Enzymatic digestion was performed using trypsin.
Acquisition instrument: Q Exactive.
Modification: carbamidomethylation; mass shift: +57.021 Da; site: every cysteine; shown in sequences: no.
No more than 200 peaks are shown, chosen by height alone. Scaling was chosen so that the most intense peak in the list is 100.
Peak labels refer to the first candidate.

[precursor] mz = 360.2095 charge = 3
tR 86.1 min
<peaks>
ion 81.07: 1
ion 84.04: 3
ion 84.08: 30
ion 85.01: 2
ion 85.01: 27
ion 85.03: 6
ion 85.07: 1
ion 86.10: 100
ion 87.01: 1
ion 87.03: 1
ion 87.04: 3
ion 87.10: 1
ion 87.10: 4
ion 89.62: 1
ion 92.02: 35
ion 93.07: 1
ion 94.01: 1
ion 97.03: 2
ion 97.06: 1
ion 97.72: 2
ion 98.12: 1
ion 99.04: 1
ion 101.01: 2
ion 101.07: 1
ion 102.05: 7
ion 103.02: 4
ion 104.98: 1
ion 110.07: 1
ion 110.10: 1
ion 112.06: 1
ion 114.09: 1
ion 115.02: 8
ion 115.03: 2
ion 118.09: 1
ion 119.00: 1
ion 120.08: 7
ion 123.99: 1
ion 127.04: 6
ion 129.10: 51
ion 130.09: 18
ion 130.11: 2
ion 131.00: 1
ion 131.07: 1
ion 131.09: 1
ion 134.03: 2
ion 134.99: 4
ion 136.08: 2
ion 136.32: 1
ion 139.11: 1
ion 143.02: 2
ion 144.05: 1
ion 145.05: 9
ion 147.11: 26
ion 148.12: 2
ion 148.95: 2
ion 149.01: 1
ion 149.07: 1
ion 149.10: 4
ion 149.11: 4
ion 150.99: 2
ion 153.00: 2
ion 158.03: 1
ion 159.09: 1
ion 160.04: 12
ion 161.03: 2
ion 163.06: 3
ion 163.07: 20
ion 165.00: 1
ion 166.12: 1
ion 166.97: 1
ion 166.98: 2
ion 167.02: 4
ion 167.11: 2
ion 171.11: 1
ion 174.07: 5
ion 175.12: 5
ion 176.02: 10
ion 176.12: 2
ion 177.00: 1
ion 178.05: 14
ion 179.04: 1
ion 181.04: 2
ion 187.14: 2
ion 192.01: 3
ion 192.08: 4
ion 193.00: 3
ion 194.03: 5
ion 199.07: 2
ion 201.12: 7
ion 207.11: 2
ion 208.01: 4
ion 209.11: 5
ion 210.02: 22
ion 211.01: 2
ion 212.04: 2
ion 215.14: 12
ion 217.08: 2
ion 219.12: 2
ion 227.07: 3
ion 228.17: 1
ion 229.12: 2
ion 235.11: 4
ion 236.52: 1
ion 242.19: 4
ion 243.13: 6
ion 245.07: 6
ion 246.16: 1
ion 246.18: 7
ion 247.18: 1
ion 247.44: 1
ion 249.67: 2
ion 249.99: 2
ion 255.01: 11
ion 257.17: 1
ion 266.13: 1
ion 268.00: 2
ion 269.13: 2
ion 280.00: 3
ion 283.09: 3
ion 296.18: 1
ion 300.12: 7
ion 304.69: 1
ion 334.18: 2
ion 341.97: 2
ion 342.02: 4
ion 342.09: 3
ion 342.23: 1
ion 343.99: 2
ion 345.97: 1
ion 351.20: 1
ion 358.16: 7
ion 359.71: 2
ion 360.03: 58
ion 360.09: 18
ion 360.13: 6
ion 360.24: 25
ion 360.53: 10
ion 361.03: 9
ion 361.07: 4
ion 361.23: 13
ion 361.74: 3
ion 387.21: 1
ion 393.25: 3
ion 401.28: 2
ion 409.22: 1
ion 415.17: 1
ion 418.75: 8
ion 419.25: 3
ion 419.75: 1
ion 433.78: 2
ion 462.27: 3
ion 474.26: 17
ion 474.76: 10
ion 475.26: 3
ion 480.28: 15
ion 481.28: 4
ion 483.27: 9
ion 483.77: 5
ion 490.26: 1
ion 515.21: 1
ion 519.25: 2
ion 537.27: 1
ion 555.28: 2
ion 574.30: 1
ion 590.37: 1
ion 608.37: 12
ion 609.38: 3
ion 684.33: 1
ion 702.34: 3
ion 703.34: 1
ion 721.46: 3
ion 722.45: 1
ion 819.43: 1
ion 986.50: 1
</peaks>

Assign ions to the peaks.
  147.11 y1+ +K
  246.18 y2+ +V
  393.25 y3+ +F
  480.28 y4+ +S
  608.37 y5+ +K
  304.69 y5++
  721.46 y6+ +L
  418.75 y7++ +D
  483.27 y8++ +E
  243.13 b2+ +LE
  358.16 b3+ +D
  129.10 y1-H2O+
  130.09 y1-NH3+
  228.17 y2-H2O+
  462.27 y4-H2O+
  590.37 y5-H2O+
  296.18 y5-NH3++
  474.26 y8-H2O++
  215.14 a2+
  334.18 SFV internal
  84.04 immonium E-H2O
  84.08 immonium K-NH3
  86.10 immonium L/I
  102.05 immonium E
  120.08 immonium F
  130.11 y1-H2O+ isotope
  148.12 y1+ isotope
  247.18 y2+ isotope
  419.25 y7++ isotope
  419.75 y7++ 2nd isotope
  474.76 y8-H2O++ isotope
  475.26 y8-H2O++ 2nd isotope
  481.28 y4+ isotope
  483.77 y8++ isotope
  609.38 y5+ isotope

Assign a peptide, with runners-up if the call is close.
LEDLKSFVK (very high, 99%)

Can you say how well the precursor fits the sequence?
Compared with the calculated m/z (360.2096), the error amounts to -0.3 ppm.

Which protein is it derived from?
Complement component 1 Q subcomponent-binding protein, mitochondrial (C1QBP, Q07021, Homo sapiens), residues 272 to 280 (not unique: other genes encoding it, 1).